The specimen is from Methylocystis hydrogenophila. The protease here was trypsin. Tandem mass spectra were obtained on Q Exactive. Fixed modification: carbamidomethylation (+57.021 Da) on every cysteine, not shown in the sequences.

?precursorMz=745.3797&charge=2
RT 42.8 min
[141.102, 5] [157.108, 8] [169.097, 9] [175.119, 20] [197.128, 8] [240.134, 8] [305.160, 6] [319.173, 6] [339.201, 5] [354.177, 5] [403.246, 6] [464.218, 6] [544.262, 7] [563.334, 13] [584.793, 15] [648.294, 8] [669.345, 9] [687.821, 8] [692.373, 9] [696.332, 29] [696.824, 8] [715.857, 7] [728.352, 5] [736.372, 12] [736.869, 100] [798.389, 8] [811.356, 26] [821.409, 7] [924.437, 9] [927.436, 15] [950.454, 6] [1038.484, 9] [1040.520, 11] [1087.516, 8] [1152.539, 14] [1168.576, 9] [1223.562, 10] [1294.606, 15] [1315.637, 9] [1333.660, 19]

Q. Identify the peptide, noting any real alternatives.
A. RFVHEEELQFR
How sure: near certain

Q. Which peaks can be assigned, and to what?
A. 175.12: y1; 563.33: y4; 692.37: y5; 821.41: y6; 950.45: y7; 1087.52: y8; 544.26: y8²⁺; 1333.66: y10; 403.25: b3; 669.35: b5; 798.39: b6; 927.44: b7; 464.22: b7²⁺; 1040.52: b8; 1168.58: b9; 584.79: b9²⁺; 1315.64: b10; 157.11: y1-H2O; 305.16: y2-NH3; 736.37: prec-H2O²⁺; 736.87: prec-NH3²⁺
Further peaks fit a co-eluting peptide: VPAANNIYVDDSGR, charge 2, m/z 745.86; its peaks: 197.13: b2; 319.17: y3; 339.20: b4; 648.29: y6; 811.36: y7; 924.44: y8; 1038.48: y9; 1223.56: y11; 1294.61: y12